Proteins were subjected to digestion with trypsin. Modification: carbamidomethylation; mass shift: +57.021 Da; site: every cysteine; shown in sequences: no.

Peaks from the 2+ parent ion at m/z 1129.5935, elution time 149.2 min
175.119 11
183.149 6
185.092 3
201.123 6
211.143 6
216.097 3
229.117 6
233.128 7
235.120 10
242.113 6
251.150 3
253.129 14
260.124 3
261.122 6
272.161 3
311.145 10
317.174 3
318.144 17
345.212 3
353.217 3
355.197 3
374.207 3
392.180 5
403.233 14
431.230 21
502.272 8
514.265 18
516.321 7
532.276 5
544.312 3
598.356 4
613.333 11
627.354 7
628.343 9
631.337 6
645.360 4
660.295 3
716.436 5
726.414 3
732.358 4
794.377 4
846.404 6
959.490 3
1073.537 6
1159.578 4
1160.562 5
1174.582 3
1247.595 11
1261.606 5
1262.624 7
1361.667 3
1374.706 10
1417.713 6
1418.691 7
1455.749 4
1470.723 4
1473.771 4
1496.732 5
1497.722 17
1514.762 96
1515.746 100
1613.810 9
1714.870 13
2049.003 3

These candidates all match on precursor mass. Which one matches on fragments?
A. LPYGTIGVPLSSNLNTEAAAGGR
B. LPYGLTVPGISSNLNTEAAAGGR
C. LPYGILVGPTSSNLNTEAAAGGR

LPYGLTVPGISSNLNTEAAAGGR (B).

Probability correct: 0.99
Identified fragments: 175.119 [y1 +R]; 502.272 [y6]; 732.358 [y8 +TE]; 846.404 [y9 +N]; 959.490 [y10 +L]; 1073.537 [y11 +N]; 1160.562 [y12 +S]; 1247.595 [y13 +S]; 1417.713 [y15 +GI]; 1514.762 [y16 +P]; 1613.810 [y17 +V]; 1714.870 [y18 +T]; 211.143 [b2 +LP]; 374.207 [b3 +Y]; 431.230 [b4 +G]; 544.312 [b5 +L]; 645.360 [b6 +T]; 1496.732 [y16-H2O]; 1497.722 [y16-NH3]; 627.354 [b6-H2O]; 726.414 [b7-H2O]; 183.149 [a2]; 403.233 [a4]; 516.321 [a5]; 201.123 [internal TV]; 216.097 [internal NT]; 233.128 [internal PY-CO]; 261.122 [internal PY]; 272.161 [internal GLT]; 318.144 [internal PYG]; 355.197 [internal TVPG]; 532.276 [internal PYGLT]